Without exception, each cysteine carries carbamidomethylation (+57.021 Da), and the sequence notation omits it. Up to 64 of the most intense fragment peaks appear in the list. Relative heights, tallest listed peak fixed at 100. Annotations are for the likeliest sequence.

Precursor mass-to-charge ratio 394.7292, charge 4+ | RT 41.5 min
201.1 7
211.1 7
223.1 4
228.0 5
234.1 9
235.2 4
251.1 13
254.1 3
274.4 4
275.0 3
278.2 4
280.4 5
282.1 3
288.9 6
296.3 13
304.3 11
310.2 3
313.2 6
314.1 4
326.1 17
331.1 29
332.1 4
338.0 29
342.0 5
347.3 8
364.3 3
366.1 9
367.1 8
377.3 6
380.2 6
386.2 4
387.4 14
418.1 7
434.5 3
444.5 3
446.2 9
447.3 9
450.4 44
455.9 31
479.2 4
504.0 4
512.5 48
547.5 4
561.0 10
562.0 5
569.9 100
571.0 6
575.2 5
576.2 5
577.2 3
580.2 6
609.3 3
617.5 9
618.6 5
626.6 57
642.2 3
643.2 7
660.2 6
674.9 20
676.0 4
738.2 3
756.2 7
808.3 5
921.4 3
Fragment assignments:
ion	m/z
y2 +RR	331.1
y3 +D	446.2
y6²⁺ +LTL	387.4
y7²⁺ +H	455.9
y7³⁺	304.3
y8²⁺ +I	512.5
y9²⁺ +D	569.9
y10²⁺ +I	626.6
y11²⁺ +P	674.9
y11³⁺	450.4
b3 +AGV	228.0
y2-H2O	313.2
y9-H2O²⁺	561.0
y10-H2O²⁺	617.5
y7-NH3²⁺ or y7-H2O²⁺	447.3
Suggested sequence: AGVPIDIHLTLDRR (0.99)
PTMs: none; Precursor mass error: -1.0 ppm; Bond coverage: 8 of 13; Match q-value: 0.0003; Taxon: Bacillus subtilis; Precursor neutral mass: 1574.888 Da; Stretches of unproven order: A1-V3, L9-L11

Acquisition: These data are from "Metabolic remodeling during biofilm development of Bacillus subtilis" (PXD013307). The sample was taken from Bacillus subtilis subsp. subtilis NCIB 3610 = ATCC 6051 = DSM 10. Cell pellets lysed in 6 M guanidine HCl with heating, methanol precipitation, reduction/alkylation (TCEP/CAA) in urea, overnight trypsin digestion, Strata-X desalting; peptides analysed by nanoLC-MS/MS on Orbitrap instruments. Sample details: strain: NCIB 3610; material: pellicle biofilm cells; time: 28 h. Proteins were proteolysed with trypsin. These are HCD spectra. Fragment m/z values are accurate only to about 0.5.